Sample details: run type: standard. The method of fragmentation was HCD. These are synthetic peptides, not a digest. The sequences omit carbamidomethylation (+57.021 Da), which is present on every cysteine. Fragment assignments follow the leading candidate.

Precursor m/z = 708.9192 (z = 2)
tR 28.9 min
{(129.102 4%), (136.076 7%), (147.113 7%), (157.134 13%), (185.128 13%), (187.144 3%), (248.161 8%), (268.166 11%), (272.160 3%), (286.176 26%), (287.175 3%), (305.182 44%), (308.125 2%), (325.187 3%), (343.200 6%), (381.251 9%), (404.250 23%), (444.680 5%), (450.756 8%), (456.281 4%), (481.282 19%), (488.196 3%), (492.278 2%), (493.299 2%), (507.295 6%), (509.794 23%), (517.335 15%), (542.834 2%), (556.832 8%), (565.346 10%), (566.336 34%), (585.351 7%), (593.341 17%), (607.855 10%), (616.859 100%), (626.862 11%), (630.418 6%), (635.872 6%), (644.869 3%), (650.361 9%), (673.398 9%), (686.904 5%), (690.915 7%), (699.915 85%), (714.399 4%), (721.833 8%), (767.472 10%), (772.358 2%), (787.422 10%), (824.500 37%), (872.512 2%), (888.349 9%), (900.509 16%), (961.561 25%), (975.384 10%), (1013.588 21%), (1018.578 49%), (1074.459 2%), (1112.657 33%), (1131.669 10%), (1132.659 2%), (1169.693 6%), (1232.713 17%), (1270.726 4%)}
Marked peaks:
129.102 → y1-H2O
147.113 → y1
157.134 → a2
185.128 → b2
248.161 → y2
268.166 → b3-H2O
272.160 → int(TLG)
286.176 → b3
305.182 → y3
381.251 → b4-H2O
404.250 → y4
450.756 → b9++
456.281 → b5
481.282 → y9++
507.295 → b10++
509.794 → y10++
517.335 → y5
556.832 → b11++
565.346 → a6
566.336 → y11++
593.341 → b6
607.855 → y12-H2O++
616.859 → y12++
626.862 → b13-H2O++
630.418 → y6
635.872 → b13++
650.361 → b7
673.398 → y13++
699.915 → p-H2O++
767.472 → y7
787.422 → b8
824.500 → y8
872.512 → a9
900.509 → b9
961.561 → y9
1013.588 → b10
1018.578 → y10
1112.657 → b11
1131.669 → y11
1232.713 → y12
1270.726 → b13
Best match: AITLGHGHILVGTK (confident)
Formula: C64H109N19O17
Calculated mass: 1415.8249 Da
Error: -0.7 ppm
Explained intensity: 88%
Backbone bonds with an ion: 13 of 13
Measured neutral mass: 1415.824 Da
Order taken from the database: none